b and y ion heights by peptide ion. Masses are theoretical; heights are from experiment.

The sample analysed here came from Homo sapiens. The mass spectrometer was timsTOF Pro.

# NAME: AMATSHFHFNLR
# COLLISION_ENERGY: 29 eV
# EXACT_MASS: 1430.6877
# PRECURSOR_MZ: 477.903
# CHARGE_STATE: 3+
#1 '288.203': 44 [y2]
#2 '402.246': 39 [y3]
#3 '417.224': 50 [y6++]
#4 '485.754': 34 [y7++]
#5 '529.270': 48 [y8++]
#6 '549.314': 31 [y4]
#7 '579.794': 67 [y9++]
#8 '615.312': 31 [y10++]
#9 '680.833': 40 [y11++]
#10 '686.373': 100 [y5]
#11 '833.442': 62 [y6]
#12 '970.501': 21 [y7]
#13 '1057.533': 17 [y8]
#14 '1158.580': 17 [y9]

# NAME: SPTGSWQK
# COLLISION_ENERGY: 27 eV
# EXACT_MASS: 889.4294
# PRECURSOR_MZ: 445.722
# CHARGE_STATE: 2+
#1 '275.171': 21 [y2]
#2 '430.193': 34 [b5]
#3 '461.251': 19 [y3]
#4 '548.283': 8 [y4]
#5 '605.304': 48 [y5]
#6 '616.273': 17 [b6]
#7 '706.352': 100 [y6]
#8 '744.331': 17 [b7]
#9 '803.405': 21 [y7]

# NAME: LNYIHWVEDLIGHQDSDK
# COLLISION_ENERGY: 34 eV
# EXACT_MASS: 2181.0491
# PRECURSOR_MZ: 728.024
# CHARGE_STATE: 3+
#1 '349.172': 45 [y3]
#2 '391.198': 24 [b3]
#3 '414.214': 45 [b6++]
#4 '450.215': 100 [y8++]
#5 '464.199': 56 [y4]
#6 '585.783': 32 [b9++]
#7 '641.341': 38 [b5]
#8 '642.325': 65 [b10++]
#9 '678.326': 54 [y12++]
#10 '729.316': 35 [y6]
#11 '771.365': 47 [y13++]
#12 '786.338': 75 [y7]
#13 '827.420': 24 [b6]
#14 '839.895': 75 [y14++]
#15 '899.422': 31 [y8]
#16 '926.488': 38 [b7]
#17 '1012.506': 42 [y9]
#18 '1055.531': 5 [b8]
#19 '1170.558': 35 [b9]
#20 '1256.575': 50 [y11]
#21 '1283.642': 42 [b10]

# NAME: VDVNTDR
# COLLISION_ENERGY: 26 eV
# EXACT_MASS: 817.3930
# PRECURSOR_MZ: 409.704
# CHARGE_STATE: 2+
#1 '215.103': 18 [b2]
#2 '290.146': 19 [y2]
#3 '314.171': 14 [b3]
#4 '391.194': 17 [y3]
#5 '505.237': 62 [y4]
#6 '604.305': 100 [y5]
#7 '719.332': 44 [y6]

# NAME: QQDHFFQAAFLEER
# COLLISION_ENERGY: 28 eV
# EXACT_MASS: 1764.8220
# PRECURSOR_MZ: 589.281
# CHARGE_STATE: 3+
#1 '273.648': 94 [y4++]
#2 '402.177': 100 [b6++]
#3 '433.204': 93 [y3]
#4 '466.206': 96 [b7++]
#5 '501.725': 97 [b8++]
#6 '509.210': 71 [b4]
#7 '546.288': 66 [y4]
#8 '693.357': 77 [y5]
#9 '764.394': 93 [y6]
#10 '803.347': 71 [b6]
#11 '835.431': 61 [y7]
#12 '931.406': 28 [b7]
#13 '963.489': 58 [y8]
#14 '1002.443': 66 [b8]
#15 '1073.480': 73 [b9]
#16 '1110.558': 51 [y9]

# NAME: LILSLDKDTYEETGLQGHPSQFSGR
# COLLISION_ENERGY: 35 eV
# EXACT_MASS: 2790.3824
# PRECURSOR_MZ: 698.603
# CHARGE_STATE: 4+
#1 '389.696': 100 [y7++]
#2 '466.241': 56 [y4]
#3 '607.307': 53 [y11++]
#4 '635.818': 16 [y12++]
#5 '686.342': 75 [y13++]
#6 '778.384': 54 [y7]
#7 '815.384': 81 [y15++]
#8 '947.440': 77 [y17++]
#9 '999.572': 31 [b9]
#10 '1004.953': 69 [y18++]
#11 '1213.607': 37 [y11]
#12 '1226.572': 47 [y22++]